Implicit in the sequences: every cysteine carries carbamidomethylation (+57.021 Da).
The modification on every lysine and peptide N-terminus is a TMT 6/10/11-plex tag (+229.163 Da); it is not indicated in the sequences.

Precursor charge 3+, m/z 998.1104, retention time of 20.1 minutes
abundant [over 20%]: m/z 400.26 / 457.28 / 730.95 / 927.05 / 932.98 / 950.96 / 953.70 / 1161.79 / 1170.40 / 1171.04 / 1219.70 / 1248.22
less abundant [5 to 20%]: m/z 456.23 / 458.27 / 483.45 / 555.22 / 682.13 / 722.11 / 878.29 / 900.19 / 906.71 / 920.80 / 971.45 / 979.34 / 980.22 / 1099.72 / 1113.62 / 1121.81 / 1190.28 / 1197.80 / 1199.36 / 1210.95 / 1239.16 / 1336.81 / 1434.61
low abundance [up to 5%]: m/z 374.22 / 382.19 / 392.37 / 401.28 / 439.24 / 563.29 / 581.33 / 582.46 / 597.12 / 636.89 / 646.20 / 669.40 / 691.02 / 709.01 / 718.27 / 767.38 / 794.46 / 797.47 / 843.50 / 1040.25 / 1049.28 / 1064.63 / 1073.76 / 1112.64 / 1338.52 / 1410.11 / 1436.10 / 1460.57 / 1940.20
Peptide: SGT[+79.9663]PPRQGSITS[+79.9663]PQANEQSVT[+79.9663]PQR (prob. 65%) / SGT[+79.9663]PPRQGS[+79.9663]ITSPQANEQSVT[+79.9663]PQR (prob. 20%) / SGT[+79.9663]PPRQGSIT[+79.9663]SPQANEQSVT[+79.9663]PQR (prob. 5%) / S[+79.9663]GTPPRQGSITS[+79.9663]PQANEQSVT[+79.9663]PQR (prob. 5%)
The site of the modification is ambiguous.
Protein's organism: Homo sapiens
Interpreted peaks (top candidate):
457.28 → b3-98
1219.70 → y21^2
1171.04 → y20^2
1248.22 → b21-98^2
400.26 → y3
730.95 → b12-98^2
555.22 → b3
980.22 → y17^2
1434.61 → y12
971.45 → y17-18^2
1210.95 → y21-18^2 or y21-17^2
900.19 → y15-17^2
878.29 → y7-17
458.27 → b3-98+i
483.45 → y4-98
581.33 → y4
1073.76 → y19-98^2
767.38 → y6
709.01 → y12-18^2
563.29 → y4-18
1460.57 → b12-98
718.27 → y12^2
374.22 → b2
797.47 → y7-98
401.28 → y3+i
1064.63 → b18-98^2
382.19 → y3-18

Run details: Organism of origin: Homo sapiens. Sample conditions: strain: ALL-5 primary acute lymphoblastic leukemia cells; material: cells (G1 phase, elutriated); health: acute lymphoblastic leukemia; medium: Iscove's Modified Dulbecco's Medium with supplements; extract: phosphopeptide enriched (TiO2 and Fe-NTA). Digestion enzyme: trypsin. Instrument of acquisition: Orbitrap Fusion Lumos. Expect fragment mass errors of up to 0.5 m/z.